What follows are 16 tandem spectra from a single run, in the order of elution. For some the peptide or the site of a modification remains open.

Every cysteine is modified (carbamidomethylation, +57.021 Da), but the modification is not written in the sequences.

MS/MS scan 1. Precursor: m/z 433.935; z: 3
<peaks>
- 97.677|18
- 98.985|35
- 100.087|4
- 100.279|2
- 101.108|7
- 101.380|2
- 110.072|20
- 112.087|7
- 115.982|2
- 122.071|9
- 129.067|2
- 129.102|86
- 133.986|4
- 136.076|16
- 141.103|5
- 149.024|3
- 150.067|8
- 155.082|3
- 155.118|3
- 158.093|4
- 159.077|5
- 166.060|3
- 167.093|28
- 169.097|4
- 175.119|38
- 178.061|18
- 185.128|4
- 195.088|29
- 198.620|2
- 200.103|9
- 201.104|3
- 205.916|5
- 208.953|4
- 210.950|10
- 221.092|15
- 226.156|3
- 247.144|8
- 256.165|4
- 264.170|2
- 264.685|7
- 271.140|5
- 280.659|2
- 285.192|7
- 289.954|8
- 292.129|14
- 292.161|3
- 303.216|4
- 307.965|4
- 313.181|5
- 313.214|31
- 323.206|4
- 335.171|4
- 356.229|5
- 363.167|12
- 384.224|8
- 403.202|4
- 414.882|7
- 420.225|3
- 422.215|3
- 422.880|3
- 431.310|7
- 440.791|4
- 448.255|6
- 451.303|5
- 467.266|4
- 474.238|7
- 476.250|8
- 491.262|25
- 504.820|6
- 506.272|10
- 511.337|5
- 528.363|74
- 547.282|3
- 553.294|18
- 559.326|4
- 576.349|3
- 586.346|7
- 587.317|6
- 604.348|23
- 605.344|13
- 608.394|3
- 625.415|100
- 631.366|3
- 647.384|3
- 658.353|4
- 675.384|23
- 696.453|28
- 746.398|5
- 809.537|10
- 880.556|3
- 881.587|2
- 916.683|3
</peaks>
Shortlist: no confident match

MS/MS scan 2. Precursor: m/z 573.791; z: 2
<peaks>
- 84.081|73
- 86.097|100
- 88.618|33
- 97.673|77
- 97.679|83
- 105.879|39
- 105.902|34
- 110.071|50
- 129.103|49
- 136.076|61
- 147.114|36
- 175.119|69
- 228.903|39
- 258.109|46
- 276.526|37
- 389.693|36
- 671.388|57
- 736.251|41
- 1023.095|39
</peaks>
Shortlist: no peptide assigned

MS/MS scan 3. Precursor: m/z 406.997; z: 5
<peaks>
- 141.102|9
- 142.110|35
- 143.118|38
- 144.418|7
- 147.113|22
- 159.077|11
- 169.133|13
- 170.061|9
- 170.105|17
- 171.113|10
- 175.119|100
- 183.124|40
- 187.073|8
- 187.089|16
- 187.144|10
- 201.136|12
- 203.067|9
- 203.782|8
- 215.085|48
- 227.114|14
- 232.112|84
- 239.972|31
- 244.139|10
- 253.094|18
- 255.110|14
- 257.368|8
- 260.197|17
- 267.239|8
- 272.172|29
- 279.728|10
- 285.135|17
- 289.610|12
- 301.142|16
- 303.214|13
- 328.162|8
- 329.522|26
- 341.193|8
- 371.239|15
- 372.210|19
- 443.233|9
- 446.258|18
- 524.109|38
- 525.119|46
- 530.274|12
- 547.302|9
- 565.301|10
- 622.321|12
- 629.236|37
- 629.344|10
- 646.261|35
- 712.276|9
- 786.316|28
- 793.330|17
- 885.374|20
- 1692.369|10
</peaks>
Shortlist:
  CVDRDFHDSRPVSERR - fairly confident, 90%
Ion assignments:
175.119 y1
372.210 y6++
329.522 y8+++
646.261 b5
793.330 b6
443.233 y3-NH3
530.274 y4-NH3
629.236 b5-NH3
232.112 a2
341.193 SRP internal

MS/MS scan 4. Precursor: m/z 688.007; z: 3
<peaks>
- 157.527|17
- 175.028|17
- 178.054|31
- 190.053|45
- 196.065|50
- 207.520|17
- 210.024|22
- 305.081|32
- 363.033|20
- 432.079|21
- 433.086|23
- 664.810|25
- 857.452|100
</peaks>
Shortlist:
  (+42.01)-M(+15.99)DYPKKNQAAPAEGQTVR - tentative, 60%
  other - tentative, 40%
Ion assignments:
857.452 y8
190.053 b1
305.081 b2

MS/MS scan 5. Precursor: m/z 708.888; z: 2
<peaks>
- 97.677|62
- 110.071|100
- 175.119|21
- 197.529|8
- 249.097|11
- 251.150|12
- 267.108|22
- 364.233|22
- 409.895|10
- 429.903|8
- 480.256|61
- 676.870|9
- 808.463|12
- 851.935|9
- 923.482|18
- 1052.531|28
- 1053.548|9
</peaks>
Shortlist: none found

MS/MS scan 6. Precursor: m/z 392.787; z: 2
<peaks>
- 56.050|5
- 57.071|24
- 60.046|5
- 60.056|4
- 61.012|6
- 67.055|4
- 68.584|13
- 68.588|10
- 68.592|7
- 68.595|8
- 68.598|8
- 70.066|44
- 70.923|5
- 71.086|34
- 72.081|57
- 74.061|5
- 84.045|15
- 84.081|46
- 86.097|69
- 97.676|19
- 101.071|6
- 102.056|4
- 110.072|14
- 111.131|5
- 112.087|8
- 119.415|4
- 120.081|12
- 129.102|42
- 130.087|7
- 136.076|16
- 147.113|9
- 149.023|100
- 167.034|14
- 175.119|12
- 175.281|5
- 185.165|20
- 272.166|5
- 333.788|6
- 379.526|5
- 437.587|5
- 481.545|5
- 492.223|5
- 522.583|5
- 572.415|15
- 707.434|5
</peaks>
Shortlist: no reliable match

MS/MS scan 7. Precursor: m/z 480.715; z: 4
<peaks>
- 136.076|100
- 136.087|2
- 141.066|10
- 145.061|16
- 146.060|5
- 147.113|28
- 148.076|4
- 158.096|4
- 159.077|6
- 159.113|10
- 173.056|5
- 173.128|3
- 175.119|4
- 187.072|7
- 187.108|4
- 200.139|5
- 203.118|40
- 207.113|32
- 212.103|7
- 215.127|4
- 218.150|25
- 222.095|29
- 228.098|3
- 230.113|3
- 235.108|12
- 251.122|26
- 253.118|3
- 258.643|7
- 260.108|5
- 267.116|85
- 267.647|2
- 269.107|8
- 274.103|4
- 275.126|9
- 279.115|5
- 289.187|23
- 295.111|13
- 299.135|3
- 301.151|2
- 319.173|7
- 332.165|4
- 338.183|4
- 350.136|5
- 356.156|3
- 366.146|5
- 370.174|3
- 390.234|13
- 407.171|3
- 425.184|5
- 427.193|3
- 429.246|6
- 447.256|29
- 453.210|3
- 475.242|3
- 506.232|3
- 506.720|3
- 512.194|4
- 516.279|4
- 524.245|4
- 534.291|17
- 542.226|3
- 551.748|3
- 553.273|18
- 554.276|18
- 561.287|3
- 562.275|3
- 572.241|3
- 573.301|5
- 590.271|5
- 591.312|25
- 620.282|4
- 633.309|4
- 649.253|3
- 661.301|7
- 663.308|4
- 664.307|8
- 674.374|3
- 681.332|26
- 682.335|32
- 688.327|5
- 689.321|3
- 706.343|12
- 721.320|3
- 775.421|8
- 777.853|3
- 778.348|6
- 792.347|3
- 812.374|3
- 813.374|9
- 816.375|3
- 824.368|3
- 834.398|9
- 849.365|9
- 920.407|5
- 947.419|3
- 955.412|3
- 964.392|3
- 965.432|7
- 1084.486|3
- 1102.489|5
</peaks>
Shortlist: unknown
Some peaks fit a peptide that may have been co-isolated: FMQAYSGR/2 at m/z 480.22, with y1 175.119, b2 279.115, y3 319.173, b3 407.171, y5 553.273, y6 681.332, y7 812.374

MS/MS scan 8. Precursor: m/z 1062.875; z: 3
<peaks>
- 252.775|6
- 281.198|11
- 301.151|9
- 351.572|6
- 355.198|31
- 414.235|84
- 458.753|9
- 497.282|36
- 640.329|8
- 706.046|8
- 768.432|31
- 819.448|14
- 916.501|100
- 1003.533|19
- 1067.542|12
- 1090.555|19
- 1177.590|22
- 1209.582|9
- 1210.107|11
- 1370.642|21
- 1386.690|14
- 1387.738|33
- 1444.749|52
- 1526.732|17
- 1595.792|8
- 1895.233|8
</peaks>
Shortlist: no reliable match

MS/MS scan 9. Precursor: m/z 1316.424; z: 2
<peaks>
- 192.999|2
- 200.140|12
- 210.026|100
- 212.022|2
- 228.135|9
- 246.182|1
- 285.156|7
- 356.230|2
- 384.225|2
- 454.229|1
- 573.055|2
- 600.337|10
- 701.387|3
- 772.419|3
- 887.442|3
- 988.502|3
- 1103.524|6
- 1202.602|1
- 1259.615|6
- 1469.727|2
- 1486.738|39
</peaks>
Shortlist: not identified

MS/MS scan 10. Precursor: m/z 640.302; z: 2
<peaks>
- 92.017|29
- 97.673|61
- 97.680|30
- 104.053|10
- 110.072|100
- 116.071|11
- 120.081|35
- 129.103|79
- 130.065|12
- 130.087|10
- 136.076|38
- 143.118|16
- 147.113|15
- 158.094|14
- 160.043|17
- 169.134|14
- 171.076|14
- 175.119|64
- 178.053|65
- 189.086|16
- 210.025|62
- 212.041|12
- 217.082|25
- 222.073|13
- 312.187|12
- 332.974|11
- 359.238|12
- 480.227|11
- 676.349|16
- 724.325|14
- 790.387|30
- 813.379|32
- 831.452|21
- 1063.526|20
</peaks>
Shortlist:
  TDSSVNAMDIAR - fairly confident, 85%
  other - doubtful, 15%
Ion assignments:
175.119 y1
359.238 y3
676.349 y6
790.387 y7
1063.526 y10
217.082 b2
158.094 y1-NH3
480.227 y9-NH3++
189.086 a2
104.053 Imm-M

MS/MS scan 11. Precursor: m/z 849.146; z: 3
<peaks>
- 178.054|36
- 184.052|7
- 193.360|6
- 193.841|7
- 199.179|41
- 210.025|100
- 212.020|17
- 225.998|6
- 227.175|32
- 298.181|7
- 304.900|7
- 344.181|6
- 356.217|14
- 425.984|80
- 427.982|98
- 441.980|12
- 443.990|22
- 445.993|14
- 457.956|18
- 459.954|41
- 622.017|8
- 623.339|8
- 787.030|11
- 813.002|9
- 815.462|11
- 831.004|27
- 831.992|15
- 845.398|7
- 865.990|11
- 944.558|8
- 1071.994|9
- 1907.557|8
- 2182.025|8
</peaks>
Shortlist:
  LFKLSLGQGQGVFARQLIEEGVR - tentative, 50%
  other - tentative, 50%
Ion assignments:
815.462 y7
944.558 b9
865.990 b16++

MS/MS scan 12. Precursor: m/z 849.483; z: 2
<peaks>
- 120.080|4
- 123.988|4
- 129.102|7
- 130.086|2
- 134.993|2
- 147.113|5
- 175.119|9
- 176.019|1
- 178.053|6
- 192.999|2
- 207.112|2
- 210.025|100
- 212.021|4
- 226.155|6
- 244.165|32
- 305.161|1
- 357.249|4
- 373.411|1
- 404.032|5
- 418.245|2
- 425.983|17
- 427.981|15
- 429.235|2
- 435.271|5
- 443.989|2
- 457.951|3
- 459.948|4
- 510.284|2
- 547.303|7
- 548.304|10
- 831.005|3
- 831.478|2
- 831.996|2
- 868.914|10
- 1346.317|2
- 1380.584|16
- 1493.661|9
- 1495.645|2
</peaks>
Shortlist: unknown

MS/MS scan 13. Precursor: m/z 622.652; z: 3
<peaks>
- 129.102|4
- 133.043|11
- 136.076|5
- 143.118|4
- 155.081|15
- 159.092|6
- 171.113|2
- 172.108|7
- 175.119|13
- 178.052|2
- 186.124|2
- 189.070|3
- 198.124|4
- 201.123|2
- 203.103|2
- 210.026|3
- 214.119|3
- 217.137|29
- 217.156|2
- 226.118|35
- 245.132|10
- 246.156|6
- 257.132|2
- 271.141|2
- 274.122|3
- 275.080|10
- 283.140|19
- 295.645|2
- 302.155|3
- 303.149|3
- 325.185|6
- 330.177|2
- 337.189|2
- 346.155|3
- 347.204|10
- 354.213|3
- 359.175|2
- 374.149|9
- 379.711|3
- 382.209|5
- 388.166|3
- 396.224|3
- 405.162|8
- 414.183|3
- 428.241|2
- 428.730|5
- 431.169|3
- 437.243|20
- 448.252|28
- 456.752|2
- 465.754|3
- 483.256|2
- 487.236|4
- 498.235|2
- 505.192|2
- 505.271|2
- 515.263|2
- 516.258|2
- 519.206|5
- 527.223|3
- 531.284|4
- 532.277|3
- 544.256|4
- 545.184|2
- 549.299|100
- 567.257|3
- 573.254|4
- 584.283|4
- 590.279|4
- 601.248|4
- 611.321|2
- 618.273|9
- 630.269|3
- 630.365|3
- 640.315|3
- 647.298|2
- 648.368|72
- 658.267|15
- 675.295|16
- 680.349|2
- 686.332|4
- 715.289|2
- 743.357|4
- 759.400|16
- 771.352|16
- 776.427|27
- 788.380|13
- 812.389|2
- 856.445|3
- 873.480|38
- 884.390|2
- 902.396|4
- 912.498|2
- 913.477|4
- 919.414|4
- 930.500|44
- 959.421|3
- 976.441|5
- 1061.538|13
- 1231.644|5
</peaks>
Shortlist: unknown

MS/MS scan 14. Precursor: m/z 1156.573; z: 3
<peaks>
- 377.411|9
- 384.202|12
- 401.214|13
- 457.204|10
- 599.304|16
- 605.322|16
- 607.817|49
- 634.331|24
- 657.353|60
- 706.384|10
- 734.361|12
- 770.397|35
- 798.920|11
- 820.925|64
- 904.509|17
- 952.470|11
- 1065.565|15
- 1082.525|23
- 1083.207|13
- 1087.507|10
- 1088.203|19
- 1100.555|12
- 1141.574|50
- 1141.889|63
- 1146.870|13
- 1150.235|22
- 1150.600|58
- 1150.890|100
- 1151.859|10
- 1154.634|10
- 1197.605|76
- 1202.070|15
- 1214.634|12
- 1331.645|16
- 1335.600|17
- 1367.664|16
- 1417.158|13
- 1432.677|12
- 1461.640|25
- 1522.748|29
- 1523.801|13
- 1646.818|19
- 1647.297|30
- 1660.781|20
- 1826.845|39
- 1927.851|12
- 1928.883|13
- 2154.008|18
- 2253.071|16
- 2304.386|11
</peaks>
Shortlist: none found

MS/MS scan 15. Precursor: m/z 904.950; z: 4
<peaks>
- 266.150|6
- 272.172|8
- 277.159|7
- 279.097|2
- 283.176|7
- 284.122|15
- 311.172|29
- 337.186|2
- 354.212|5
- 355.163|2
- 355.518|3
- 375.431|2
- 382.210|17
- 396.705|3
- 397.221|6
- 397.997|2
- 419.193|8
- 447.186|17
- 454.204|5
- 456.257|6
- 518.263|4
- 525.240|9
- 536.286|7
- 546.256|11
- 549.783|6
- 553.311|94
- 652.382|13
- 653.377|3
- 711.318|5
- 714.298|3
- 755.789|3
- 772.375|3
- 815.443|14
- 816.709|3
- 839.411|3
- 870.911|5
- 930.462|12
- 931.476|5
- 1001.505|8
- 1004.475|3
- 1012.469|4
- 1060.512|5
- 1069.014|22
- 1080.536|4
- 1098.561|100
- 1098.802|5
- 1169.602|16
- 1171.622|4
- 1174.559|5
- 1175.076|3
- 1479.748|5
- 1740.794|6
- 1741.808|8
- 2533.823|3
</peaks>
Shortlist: unassigned

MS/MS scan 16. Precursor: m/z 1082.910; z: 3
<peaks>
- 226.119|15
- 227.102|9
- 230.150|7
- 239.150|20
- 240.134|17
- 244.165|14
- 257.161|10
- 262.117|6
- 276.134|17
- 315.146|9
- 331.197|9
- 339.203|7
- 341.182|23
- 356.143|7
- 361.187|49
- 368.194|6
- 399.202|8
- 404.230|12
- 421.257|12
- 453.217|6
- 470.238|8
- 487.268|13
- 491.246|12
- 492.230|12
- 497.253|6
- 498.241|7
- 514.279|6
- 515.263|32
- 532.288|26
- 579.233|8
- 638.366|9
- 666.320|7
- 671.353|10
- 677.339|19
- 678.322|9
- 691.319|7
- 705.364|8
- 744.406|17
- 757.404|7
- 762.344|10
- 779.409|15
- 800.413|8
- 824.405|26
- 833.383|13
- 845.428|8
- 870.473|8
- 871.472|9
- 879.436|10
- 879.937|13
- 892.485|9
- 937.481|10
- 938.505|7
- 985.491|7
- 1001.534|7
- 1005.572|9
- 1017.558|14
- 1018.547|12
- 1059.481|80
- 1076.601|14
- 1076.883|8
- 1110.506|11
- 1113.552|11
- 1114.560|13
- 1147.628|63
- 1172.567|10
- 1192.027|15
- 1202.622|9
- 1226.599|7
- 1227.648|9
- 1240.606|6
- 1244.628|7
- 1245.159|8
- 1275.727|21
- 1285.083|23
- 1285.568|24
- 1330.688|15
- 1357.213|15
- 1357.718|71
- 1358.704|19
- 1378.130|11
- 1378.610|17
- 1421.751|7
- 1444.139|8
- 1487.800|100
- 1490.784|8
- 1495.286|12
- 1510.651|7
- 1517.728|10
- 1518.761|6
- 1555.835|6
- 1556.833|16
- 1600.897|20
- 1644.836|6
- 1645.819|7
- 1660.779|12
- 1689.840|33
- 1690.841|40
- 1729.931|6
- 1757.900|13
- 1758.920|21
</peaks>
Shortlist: no reliable match

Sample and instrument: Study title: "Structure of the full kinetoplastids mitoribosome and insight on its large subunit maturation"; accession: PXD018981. Organisms in this study: Leishmania tarentolae and Trypanosoma cruzi cruzi. For digestion, trypsin was used. Instrument: Q Exactive; fragmentation: HCD.